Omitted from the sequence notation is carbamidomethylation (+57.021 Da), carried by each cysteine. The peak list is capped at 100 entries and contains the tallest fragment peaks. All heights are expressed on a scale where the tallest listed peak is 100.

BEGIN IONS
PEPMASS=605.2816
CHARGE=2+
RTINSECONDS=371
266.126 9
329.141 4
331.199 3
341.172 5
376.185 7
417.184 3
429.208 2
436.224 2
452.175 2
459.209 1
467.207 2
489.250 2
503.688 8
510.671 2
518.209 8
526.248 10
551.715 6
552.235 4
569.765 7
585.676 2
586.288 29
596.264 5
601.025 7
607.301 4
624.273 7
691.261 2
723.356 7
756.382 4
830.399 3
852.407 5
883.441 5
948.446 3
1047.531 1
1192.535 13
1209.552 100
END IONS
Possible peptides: {"ASAEQHPQADR": "confident"}
Mods: none
Formula: C48H76N18O19
Monoisotopic mass: 1208.5534 Da
Precursor error: -3.9 ppm
Matched intensity: 57%
Bond coverage: 5 of 10
Protein match: Phenylalanine--tRNA ligase beta subunit (pheT, B2UP38)
Protein positions: 52-62
Protein's organism: Akkermansia muciniphila
Measured neutral mass: 1208.549 Da
Termini: one end was not made by the enzyme
Peak annotations: 489.250 -> y4, 586.288 -> y5, 723.356 -> y6, 526.248 -> y9++, 569.765 -> y10++, 624.273 -> b6, 1209.552 -> parent

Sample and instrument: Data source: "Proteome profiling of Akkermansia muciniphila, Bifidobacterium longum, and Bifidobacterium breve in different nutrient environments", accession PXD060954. The sample originates from Akkermansia muciniphila ATCC BAA-835. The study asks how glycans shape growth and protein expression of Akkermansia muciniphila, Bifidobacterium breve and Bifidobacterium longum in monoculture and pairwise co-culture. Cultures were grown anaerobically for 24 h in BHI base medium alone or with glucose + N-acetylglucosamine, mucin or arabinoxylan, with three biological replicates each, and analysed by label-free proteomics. The sample: strain: ATCC BAA-835; treatment: monoculture; medium: BHI base medium; material: cell pellet; time: 24 h. Proteolytic enzyme: trypsin. These spectra were measured on timsTOF Pro.